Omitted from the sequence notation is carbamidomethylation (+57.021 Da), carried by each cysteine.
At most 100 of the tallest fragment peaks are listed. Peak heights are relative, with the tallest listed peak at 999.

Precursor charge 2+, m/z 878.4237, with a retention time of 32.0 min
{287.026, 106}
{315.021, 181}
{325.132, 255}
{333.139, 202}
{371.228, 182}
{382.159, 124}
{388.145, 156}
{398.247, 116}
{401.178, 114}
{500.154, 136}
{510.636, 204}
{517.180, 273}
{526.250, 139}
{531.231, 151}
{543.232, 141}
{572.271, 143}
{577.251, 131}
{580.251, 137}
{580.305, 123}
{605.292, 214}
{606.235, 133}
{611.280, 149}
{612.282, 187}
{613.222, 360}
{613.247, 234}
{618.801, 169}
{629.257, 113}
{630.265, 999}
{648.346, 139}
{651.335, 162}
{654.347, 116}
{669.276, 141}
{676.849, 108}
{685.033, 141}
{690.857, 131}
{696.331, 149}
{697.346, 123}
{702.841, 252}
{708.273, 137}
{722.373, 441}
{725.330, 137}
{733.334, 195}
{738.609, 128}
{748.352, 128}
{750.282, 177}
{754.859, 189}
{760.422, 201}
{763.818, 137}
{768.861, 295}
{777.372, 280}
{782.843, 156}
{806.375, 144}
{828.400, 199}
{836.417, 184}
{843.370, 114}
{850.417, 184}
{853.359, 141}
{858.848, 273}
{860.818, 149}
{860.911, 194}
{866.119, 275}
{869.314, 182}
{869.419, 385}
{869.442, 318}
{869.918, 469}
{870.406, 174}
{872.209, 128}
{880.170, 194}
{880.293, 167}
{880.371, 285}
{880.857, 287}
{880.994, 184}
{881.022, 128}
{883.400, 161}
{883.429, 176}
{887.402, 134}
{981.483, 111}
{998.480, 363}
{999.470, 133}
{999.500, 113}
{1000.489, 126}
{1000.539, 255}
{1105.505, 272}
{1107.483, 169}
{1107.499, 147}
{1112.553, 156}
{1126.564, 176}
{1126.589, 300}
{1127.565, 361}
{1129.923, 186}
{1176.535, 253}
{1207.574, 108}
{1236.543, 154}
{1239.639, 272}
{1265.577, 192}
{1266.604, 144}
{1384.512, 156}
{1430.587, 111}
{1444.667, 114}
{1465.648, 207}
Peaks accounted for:
580.305,y5
651.335,y6
722.373,y7
869.442,y8
998.480,y9
1126.589,y10
1239.639,y11
388.145,b4
517.180,b5
630.265,b6
887.402,b8
1105.505,b10
1176.535,b11
500.154,b5-NH3
613.247,b6-NH3
580.251,b11-NH3^2
869.419,p-H2O^2
869.918,p-NH3^2
371.228,EIK internal
Leading candidate: GSNEEIKEFAAGYNVK (99%)
Modified residues: none; Calculated monoisotopic mass: 1754.8475 Da; Cleavages seen: 8 of 15; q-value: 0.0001; Measured neutral mass: 1754.833 Da; Specificity: one end was not made by the enzyme

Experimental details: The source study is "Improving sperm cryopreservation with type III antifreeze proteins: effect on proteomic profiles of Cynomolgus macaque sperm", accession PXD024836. Conditions of this sample: organism: Macaca fascicularis; material: sperm. Digestion enzyme: trypsin. Instrument for these spectra: timsTOF Pro.